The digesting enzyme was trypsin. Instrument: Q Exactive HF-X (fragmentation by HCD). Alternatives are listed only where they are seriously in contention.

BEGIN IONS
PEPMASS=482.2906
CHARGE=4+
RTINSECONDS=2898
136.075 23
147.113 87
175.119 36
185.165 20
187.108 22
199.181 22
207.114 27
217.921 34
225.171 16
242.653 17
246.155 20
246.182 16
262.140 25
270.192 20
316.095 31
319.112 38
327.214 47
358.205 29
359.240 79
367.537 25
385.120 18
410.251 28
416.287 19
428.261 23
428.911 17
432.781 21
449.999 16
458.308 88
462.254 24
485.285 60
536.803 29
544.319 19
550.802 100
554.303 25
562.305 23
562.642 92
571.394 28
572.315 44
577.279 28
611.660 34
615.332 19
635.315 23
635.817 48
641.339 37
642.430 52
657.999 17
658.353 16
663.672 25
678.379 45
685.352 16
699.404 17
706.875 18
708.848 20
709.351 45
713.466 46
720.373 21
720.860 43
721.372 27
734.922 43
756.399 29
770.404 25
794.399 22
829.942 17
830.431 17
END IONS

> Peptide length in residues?
It contains 19 residues.

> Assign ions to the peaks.
175.119: y1, 246.155: y2, 327.214: RGL internal, 359.240: y3, 367.537: b11+++, 428.911: b13+++, 458.308: y4, 550.802: b11++, 571.394: y5, 641.339: b7, 642.430: y6, 678.379: b14++, 713.466: y7, 734.922: b15++

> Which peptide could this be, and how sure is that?
#1 GAGRGLEKPPHLAALVLAR [almost certain, 99%]

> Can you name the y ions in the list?
y1, y2, y3, y4, y5, y6 and y7.

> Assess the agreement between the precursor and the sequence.
The error is +0.5 ppm, given a calculated m/z of 482.2904.

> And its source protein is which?
N-acylneuraminate cytidylyltransferase (Cmas, Q99KK2), residues 32 to 50.

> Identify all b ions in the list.
b7, b11, b13, b14 and b15.